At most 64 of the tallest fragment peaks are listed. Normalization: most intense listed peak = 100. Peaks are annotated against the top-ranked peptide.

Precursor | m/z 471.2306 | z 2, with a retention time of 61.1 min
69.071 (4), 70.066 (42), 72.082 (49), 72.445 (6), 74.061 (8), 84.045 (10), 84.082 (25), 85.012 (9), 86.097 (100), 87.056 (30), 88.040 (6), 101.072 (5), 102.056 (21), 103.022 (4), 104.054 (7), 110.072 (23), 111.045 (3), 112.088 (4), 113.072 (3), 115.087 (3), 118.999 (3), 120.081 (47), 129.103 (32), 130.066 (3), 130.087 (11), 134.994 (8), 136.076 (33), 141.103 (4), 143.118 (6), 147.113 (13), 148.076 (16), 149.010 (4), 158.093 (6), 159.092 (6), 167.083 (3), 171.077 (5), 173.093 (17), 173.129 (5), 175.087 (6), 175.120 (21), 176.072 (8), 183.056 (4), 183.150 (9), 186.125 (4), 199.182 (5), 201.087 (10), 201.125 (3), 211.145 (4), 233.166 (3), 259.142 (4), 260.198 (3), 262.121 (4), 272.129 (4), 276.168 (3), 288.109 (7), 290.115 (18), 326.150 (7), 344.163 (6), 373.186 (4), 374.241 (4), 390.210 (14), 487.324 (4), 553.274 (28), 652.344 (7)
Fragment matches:
m/z 72.08: imm. V
m/z 120.08: imm. F
m/z 136.08: imm. Y
m/z 87.06: imm. N
m/z 553.27: y4
m/z 175.12: y1
m/z 290.12: b2
m/z 148.08: a1
m/z 390.21: y3
m/z 74.06: imm. T
m/z 176.07: b1
m/z 652.34: y5
m/z 158.09: y1-NH3
m/z 259.14: y2-NH3
m/z 373.19: y3-NH3
m/z 112.09: imm. R-NH3
m/z 262.12: a2
m/z 276.17: y2
Shortlist:
1. [Formyl]-FNVYNTR [90%]
Modifications: formylation on the N-terminus
Taxon: Kuenenia stuttgartiensis
Measured neutral mass: 940.447 Da
Order not shown by the fragments: none

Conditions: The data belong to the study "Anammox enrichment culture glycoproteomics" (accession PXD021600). Organisms in this study: Candidatus Kuenenia stuttgartensis and Candidatus Brocadia sapporoensis. Conditions of this sample: material: enrichment culture biomass. enzyme=trypsin. Acquired on Q Exactive with HCD.